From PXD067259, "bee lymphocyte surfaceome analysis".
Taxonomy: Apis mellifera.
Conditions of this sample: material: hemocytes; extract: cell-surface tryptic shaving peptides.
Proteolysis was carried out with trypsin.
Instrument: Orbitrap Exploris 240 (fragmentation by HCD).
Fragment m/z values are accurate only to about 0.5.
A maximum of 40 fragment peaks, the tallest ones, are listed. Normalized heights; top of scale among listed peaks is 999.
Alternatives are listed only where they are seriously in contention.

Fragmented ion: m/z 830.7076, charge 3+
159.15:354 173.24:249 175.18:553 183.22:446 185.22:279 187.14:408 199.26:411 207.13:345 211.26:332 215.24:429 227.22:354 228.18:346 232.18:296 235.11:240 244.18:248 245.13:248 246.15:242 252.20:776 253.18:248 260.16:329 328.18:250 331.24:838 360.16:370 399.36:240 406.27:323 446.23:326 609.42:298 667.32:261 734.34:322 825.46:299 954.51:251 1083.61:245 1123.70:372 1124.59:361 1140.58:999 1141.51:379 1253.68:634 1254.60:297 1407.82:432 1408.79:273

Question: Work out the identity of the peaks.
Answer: 175.18 y1; 215.24 y2-NH3; 232.18 y2; 260.16 b2; 331.24 y3; 446.23 y4; 609.42 y5; 734.34 b7; 825.46 y7; 954.51 y8; 1083.61 y9; 1140.58 y10; 1141.51 y10 M+1; 1253.68 y11; 1254.60 y11 M+1; 1407.82 b13; 1408.79 b13 M+1

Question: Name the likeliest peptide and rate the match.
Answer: MQDSSANINYILGEESEYDVGR (0.99)

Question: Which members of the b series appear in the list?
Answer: b2, b7 and b13.

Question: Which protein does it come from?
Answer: UDP-glucose:glycoprotein glucosyltransferase isoform X1 (LOC412198, A0A7M7ISX2), residues 620 to 641.

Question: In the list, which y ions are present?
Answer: y1, y2, y3, y4, y5, y7, y8, y9, y10 and y11.

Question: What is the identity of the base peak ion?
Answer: The annotation at m/z 1140.58 is y10, which stands for the last 10 residues (GEESEYDVGR), charge 1+.